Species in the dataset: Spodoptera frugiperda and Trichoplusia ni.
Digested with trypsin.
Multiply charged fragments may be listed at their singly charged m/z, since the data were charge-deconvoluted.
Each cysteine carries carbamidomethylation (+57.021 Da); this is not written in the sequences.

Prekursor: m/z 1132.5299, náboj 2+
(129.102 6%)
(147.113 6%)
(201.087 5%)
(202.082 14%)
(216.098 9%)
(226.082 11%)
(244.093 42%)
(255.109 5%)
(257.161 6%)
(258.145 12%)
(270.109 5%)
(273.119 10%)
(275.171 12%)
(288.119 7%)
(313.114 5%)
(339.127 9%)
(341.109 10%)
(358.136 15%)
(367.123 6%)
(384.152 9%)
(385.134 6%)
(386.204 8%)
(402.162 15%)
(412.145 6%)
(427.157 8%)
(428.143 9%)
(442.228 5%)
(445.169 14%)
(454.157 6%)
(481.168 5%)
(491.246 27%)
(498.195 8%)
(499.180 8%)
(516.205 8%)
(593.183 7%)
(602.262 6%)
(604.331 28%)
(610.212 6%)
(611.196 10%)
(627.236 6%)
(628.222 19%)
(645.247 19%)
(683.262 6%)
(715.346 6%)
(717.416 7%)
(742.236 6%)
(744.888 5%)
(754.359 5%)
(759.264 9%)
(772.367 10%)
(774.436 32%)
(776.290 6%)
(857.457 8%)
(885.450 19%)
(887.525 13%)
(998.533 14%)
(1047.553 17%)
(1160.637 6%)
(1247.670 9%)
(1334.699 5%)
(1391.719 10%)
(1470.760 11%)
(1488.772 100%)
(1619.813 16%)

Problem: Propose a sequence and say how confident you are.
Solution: NENSAEMPGSSLCLGILSEQK
Chance of being right: 99%

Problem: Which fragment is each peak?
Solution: {"1488.772": "y14+", "244.093": "b2+", "774.436": "y7+", "604.331": "y5+", "491.246": "y4+", "628.222": "b6-NH3+", "645.247": "b6+", "1047.553": "y9+", "1619.813": "y15+", "358.136": "b3+", "402.162": "internal-ENSA", "445.169": "b4+", "202.082": "internal-NS", "887.525": "y8+", "275.171": "y2+", "258.145": "y2-NH3+", "1470.760": "y14-H2O+", "226.082": "b2-H2O+", "1391.719": "y13+", "273.119": "internal-NSA", "341.109": "b3-NH3+", "1247.670": "y11+", "216.098": "a2+", "759.264": "b7-NH3+", "428.143": "b4-NH3+", "516.205": "b5+", "427.157": "b4-H2O+", "498.195": "b5-H2O+", "499.180": "b5-NH3+", "386.204": "y3-H2O+", "717.416": "y6+", "288.119": "internal-SAE", "147.113": "y1+", "1160.637": "y10+", "129.102": "y1-H2O+", "602.262": "internal-PGSSLC", "627.236": "b6-H2O+", "257.161": "y2-H2O+", "776.290": "b7+", "744.888": "y14++", "1334.699": "y12+", "201.087": "internal-AE", "442.228": "internal-PGSSL", "270.109": "internal-SAE-H2O", "255.109": "internal-NSA-H2O"}

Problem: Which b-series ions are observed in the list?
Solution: b2, b3, b4, b5, b6 and b7.

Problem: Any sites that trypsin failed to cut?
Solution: None.

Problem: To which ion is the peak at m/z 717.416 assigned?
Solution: The ion at m/z 717.416 is y6+, corresponding to the last 6 residues (ILSEQK), charge 1+.